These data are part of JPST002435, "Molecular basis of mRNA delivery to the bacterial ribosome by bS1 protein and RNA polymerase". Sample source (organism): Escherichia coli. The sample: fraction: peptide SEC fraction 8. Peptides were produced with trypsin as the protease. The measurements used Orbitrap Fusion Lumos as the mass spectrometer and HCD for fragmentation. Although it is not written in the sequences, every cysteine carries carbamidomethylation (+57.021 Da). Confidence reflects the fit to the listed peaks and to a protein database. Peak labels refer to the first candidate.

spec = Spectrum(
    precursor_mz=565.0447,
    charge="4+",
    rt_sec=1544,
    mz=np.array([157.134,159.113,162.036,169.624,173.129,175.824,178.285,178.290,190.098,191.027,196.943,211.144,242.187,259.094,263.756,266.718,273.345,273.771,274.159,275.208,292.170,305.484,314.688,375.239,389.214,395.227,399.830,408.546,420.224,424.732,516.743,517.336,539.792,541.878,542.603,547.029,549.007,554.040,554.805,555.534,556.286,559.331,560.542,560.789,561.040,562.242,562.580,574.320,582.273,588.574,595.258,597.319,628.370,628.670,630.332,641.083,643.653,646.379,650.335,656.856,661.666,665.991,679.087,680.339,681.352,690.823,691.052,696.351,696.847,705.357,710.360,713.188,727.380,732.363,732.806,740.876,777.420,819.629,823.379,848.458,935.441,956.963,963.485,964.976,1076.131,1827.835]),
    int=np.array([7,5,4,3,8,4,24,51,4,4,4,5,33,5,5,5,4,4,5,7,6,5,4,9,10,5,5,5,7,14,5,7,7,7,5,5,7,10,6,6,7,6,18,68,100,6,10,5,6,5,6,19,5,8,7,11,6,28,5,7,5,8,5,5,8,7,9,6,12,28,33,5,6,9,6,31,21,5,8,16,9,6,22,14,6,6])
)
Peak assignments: {"y2 +KK": 275.208, "y4 +EI": 517.336, "y5 +E": 646.379, "y6 +M": 777.420, "y6 2+": 389.214, "y7 +A": 848.458, "y7 2+": 424.732, "y8 +D": 963.485, "y12 2+": 690.823, "y14 2+ +HQ": 823.379, "y17 2+ +GLI": 964.976, "y17 3+": 643.653, "y18 3+ +I": 681.352, "y19 3+ +S": 710.360, "b7 2+": 375.239, "b11 2+": 597.319, "b13 2+ +TD": 705.357, "b14 2+ +A": 740.876, "b17 2+ +MEE": 935.441, "y5-H2O": 628.370, "y5-H2O 2+": 314.688, "b13-H2O 2+": 696.351, "b13-NH3 2+": 696.847, "b14-NH3 2+": 732.363, "p-H2O 4+": 560.542, "p-NH3 4+": 560.789, "IK internal": 242.187, "EE internal": 259.094, "p-NH3 4+ isotope": 561.040}
Plausible peptides: {"KSIGLIHQDNSTDAMEEIKK": "secure, 99%"}
Chemical formula: C95H161N27O34S | Calculated monoisotopic mass: 2256.1420 Da | Mass error: +3.4 ppm | Share of listed intensity explained: 58% | Source protein: ATP-dependent Clp protease ATP-binding subunit ClpA (clpA, P0ABI1) | Position in protein: 615-634 | Species: Escherichia coli | Precursor neutral mass: 2256.150 Da | Order not fixed by the main ion series: G4-I6, D9-S11